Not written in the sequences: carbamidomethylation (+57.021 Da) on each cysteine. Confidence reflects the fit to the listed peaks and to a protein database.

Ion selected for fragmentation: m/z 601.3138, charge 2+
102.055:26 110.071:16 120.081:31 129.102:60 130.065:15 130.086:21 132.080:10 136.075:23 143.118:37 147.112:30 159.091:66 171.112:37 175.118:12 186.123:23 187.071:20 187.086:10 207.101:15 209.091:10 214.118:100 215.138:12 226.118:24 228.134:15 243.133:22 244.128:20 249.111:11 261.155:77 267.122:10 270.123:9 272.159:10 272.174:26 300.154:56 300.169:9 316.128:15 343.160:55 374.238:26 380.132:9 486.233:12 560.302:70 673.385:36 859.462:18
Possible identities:
  [+43.0058]-GLEWIGEINK - 85%
Theoretical neutral mass: 1200.6139 Da; Error: -0.7 ppm; Backbone bonds with an ion: 7 of 9
Annotation:
- 147.112: y1
- 261.155: y2
- 374.238: y3
- 560.302: y5
- 673.385: y6
- 859.462: y7
- 214.118: b2
- 343.160: b3
- 129.102: y1-H2O
- 130.086: y1-NH3
- 244.128: y2-NH3
- 186.123: a2
- 143.118: internal IG-CO
- 171.112: internal IG
- 187.071: internal GE
- 215.138: internal LE-CO
- 228.134: internal IN
- 243.133: internal LE
- 272.174: internal WI-CO
- 300.154: internal IGE
- 300.169: internal WI
- 316.128: internal EW
- 486.233: internal EWIG
- 102.055: E immonium
- 159.091: W immonium

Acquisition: Sample species: Rattus norvegicus. Conditions of this sample: method: nanoLC-MS/MS, data-dependent acquisition, label-free. Proteolysis was carried out with trypsin.